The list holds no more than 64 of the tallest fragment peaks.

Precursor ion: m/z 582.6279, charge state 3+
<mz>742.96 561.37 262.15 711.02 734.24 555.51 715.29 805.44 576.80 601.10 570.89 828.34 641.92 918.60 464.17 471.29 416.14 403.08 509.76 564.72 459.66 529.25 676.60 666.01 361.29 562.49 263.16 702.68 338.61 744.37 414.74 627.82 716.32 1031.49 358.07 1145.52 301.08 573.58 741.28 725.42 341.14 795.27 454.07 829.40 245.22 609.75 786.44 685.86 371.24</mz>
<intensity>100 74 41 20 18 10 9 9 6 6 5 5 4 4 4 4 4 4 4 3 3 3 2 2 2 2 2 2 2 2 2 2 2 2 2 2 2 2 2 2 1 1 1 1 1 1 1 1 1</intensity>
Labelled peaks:
y2	262.15
b2	416.14
b6 2+	459.66
y4	464.17
y8 2+	471.29
b3	529.25
precursor-H2O 3+	576.80
y5	601.10
b9 2+	641.92
y11 2+	666.01
y6	715.29
y6 isotope	716.32
b11-H2O 2+ or b11-NH3 2+	734.24
b11 2+	742.96
b5	805.44
y7	828.34
y7 isotope	829.40
b6	918.60
Ranked matches:
1) [TMT6plex]-ADIM[Oxidation]ELLNHSDSR (prob. 99%)
Calculated monoisotopic mass: 1744.8617 Da | Precursor mass error: +0.1 ppm | Explained intensity: 58% | From protein: V-type proton ATPase subunit H (VMA13, P41807) | Protein positions: 448-460

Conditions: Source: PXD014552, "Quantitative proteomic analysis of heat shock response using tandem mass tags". Species sampled: Saccharomyces cerevisiae. Conditions of this sample: run type: fraction series; method: TMT 2-plex, multinotch SPS-MS3, Orbitrap Fusion; fraction: super-fraction 6. Fragment tolerance: 0.5 m/z.